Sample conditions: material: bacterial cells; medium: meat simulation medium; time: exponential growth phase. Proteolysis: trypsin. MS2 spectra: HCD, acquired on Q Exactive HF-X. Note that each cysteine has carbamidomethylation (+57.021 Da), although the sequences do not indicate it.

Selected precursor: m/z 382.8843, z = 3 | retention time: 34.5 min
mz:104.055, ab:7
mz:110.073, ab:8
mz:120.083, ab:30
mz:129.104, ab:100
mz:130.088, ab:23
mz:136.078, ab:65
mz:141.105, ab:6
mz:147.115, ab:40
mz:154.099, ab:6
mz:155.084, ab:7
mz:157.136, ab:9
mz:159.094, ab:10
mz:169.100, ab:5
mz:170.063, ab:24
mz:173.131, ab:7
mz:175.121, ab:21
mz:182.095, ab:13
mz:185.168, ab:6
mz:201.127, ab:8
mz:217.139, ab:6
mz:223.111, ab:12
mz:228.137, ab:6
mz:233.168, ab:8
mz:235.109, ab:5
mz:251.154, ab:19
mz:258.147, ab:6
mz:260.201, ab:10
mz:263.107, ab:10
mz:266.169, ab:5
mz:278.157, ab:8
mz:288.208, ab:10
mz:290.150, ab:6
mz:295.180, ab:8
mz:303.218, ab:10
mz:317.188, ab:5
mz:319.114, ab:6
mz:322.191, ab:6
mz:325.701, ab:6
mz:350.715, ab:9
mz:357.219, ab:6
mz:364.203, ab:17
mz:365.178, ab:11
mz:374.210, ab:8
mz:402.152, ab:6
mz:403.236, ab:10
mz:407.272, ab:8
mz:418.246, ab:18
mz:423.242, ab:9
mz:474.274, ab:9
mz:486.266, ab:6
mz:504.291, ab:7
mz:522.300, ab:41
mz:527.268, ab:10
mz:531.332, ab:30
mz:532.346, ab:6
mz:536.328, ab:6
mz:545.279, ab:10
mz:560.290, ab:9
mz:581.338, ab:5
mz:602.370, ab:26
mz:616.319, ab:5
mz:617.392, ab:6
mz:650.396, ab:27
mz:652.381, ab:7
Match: QALS[Dehydrated]YALDRK
Certainty: leaning, 80%
What each peak is: 147.12: y1, 303.22: y2, 418.25: y3, 531.33: y4, 266.17: y4++, 602.37: y5, 474.27: y8++, 545.28: b5, 616.32: b6, 129.10: y1-H2O, 130.09: y1-NH3, 182.10: b2-H2O, 295.18: b3-H2O, 364.20: b4-H2O, 527.27: b5-H2O, 136.08: Imm-Y